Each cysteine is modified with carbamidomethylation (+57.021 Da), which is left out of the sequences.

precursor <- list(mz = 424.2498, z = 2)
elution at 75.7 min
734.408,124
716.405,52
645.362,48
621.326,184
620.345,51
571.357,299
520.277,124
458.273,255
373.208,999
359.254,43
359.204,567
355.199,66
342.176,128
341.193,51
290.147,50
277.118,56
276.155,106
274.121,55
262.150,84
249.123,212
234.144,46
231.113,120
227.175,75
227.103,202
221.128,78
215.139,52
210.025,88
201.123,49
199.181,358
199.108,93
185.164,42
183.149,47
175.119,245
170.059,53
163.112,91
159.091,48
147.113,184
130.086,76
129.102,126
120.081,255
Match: ILTFPEK [99%]
Elemental formula: C41H66N8O11
Error: -0.1 ppm
Matched intensity: 59%
Bonds covered: 6 of 6
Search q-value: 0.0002
Source protein: DNA-directed RNA polymerase III subunit RPC1 (POLR3A, O14802)
Protein's organism: Homo sapiens
Neutral mass: 846.485 Da
Interpreted peaks: 147.113 y1, 276.155 y2, 373.208 y3, 520.277 y4, 621.326 y5, 734.408 y6, 227.175 b2, 129.102 y1-H2O, 130.086 y1-NH3, 355.199 y3-H2O, 716.405 y6-H2O, 199.181 a2, 199.108 int PE-CO, 215.139 int LT, 221.128 int TF-CO, 227.103 int PE, 231.113 int TF-H2O, 249.123 int TF, 120.081 Imm-F

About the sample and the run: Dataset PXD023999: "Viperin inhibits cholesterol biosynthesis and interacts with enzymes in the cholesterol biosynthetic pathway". Sample source (organism): Homo sapiens. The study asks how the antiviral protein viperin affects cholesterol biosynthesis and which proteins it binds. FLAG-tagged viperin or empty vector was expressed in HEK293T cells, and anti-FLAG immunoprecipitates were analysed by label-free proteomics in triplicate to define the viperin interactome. Sample details: strain: HEK293T; material: cells; genotype: 3x-FLAG empty vector; treatment: anti-FLAG pull-down; extract: anti-FLAG immunoprecipitation. The digesting enzyme was trypsin. Fragmentation: HCD; instrument: Orbitrap Fusion.